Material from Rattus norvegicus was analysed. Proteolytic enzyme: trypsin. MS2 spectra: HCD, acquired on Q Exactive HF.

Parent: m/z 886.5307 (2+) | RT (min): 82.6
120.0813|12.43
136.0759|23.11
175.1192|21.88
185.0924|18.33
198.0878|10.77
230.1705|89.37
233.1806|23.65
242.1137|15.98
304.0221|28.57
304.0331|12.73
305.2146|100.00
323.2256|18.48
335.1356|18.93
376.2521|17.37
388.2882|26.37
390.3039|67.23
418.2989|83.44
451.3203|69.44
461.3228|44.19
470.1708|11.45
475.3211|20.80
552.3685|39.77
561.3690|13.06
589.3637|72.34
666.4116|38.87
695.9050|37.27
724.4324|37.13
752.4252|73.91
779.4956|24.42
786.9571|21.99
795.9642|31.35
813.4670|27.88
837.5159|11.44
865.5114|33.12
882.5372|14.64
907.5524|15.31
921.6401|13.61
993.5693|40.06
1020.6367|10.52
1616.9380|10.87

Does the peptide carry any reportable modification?
The answer is yes: a TMTpro tag on the N-terminus and a TMTpro tag on K10.

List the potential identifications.
(tmtpro)-IGNYLQLNTK(tmtpro) (almost certain)

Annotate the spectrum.
451.3203,y1+
552.3685,y2+
666.4116,y3+
779.4956,y4+
907.5524,y5+
1020.6367,y6+
418.2989,b1+
475.3211,b2+
589.3637,b3+
752.4252,b4+
865.5114,b5+
993.5693,b6+
390.3039,a1+
561.3690,a3+
724.4324,a4+
837.5159,a5+
335.1356,int GNY
136.0759,imm Y
305.2146,whole tag

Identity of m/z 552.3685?
The ion observed at m/z 552.3685 is y2+. It represents the last 2 residues (TK), charge 1+.

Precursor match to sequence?
The mass error is -1.2 ppm, as the calculated m/z is 886.5317.

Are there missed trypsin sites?
Zero missed sites.